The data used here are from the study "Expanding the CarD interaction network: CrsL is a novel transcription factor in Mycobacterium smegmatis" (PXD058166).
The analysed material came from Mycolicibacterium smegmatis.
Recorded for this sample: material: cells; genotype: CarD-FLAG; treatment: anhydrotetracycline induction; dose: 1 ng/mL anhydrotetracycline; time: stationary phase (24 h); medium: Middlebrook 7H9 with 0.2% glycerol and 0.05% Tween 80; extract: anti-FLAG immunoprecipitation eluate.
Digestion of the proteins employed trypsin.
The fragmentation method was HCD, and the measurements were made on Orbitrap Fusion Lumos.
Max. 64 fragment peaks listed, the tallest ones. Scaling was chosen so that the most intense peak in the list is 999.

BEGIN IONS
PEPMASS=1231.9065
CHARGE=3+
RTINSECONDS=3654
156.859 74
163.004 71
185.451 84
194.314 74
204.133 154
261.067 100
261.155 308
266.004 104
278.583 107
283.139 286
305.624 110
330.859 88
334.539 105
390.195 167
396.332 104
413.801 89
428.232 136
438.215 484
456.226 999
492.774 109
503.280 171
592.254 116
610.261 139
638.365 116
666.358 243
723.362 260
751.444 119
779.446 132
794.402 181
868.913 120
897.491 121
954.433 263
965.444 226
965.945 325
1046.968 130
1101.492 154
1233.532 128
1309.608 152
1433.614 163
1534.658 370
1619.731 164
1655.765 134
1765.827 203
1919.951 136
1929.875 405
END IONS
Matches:
#1 C(+39.99)LKAPILSDSSC(+57.02)KSAYPGQITSNMFC(+57.02)AGYLEGGK	unlikely, 35%
Assigned peaks: [(204.133, "y2"), (261.155, "y3"), (390.195, "y4"), (503.280, "y5"), (723.362, "y7"), (794.402, "y8"), (954.433, "y9"), (1101.492, "y10"), (1433.614, "y13"), (1534.658, "y14"), (1929.875, "y18"), (965.444, "y18(2+)"), (1046.968, "y19(2+)"), (1619.731, "y30(2+)"), (456.226, "b4"), (666.358, "b6"), (779.446, "b7"), (438.215, "b4-H2O"), (428.232, "a4"), (638.365, "a6"), (751.444, "a7"), (283.139, "internal PGQ"), (965.945, "y18(2+) isotope")]